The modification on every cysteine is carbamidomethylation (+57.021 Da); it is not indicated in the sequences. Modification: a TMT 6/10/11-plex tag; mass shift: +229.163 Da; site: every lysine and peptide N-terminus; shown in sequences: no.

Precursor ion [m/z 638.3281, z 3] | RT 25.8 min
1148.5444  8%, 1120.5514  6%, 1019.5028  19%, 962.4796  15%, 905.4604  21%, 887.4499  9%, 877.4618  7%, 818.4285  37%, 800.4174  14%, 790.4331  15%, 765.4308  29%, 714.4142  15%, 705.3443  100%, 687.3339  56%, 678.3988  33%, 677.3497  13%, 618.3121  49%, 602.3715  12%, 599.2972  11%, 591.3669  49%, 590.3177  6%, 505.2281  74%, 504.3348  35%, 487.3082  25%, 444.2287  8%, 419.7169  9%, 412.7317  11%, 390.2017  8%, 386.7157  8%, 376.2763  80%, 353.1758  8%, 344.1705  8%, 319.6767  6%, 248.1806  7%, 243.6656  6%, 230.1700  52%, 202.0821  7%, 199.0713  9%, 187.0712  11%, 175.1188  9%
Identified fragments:
187.0712 → internal GE
202.0821 → internal SGG
230.1700 → cleaved tag
376.2763 → y1
390.2017 → b1
487.3082 → y2-NH3
504.3348 → y2
505.2281 → b2
590.3177 → a3
591.3669 → y3
618.3121 → b3
677.3497 → a4
678.3988 → y4
687.3339 → b4-H2O
705.3443 → b4
765.4308 → y5
790.4331 → a5
800.4174 → b5-H2O
818.4285 → b5
877.4618 → a6
887.4499 → b6-H2O
905.4604 → b6
962.4796 → b7
1019.5028 → b8
1120.5514 → a9
1148.5444 → b9
Likeliest peptide: CDLSLSGGESSSQK
Reliability: very high
Runners-up: none
Modified residues: only the fixed ones | Calculated mass: 1911.9614 Da | Error: +0.6 ppm | Bonds covered: 13 of 13

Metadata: Sample: Rattus norvegicus. Cleaved with trypsin. Instrument and fragmentation method: Orbitrap Fusion, HCD.